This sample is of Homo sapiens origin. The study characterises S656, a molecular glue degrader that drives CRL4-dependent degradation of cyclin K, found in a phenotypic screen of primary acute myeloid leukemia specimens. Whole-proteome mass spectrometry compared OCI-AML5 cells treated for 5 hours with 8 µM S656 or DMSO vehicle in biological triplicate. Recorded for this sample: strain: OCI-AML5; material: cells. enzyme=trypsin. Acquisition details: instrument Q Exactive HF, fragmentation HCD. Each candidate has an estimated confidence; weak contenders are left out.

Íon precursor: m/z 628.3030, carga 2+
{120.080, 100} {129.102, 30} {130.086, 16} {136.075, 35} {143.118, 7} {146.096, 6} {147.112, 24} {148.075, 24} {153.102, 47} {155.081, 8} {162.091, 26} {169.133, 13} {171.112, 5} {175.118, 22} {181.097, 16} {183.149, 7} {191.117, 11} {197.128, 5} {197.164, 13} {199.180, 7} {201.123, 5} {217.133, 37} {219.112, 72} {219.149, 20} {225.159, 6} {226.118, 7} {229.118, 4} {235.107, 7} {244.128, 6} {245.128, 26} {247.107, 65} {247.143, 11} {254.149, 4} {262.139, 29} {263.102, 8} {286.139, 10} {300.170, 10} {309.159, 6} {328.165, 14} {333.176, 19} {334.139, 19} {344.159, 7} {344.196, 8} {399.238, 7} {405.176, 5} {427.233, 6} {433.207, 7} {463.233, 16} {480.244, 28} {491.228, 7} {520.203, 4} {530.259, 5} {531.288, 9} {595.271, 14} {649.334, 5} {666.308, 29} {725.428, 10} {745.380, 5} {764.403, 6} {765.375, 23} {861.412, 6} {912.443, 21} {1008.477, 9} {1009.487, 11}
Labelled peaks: 147.112 = y1+, 262.139 = y2+, 333.176 = y3+, 480.244 = y4+, 595.271 = y5+, 666.308 = y6+, 765.375 = y7+, 912.443 = y8+, 1009.487 = y9+, 247.107 = b2+, 344.159 = b3+, 491.228 = b4+, 129.102 = y1-H2O+, 130.086 = y1-NH3+, 244.128 = y2-H2O+, 162.091 = a1+, 219.112 = a2+, 463.233 = a4+, 143.118 = internal VA-CO, 155.081 = internal GP, 171.112 = internal VA, 217.133 = internal PF-CO, 219.149 = internal FV-CO, 235.107 = internal DF-CO, 245.128 = internal PF, 247.143 = internal FV, 263.102 = internal DF, 286.139 = internal VAD, 334.139 = internal ADF, 344.196 = internal PFV, 405.176 = internal ADFA, 433.207 = internal FVAD, 530.259 = internal PFVAD, 120.080 = immonium F, 136.075 = immonium Y
Assignment: (+26.02)-YGPFVADFADK 0.90
Modified residues: an acetaldehyde adduct on the N-terminus; Theoretical neutral mass: 1254.5921 Da; Share of listed intensity explained: 72%; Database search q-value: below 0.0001; Species: Homo sapiens; Stretches of unproven order: Y1-G2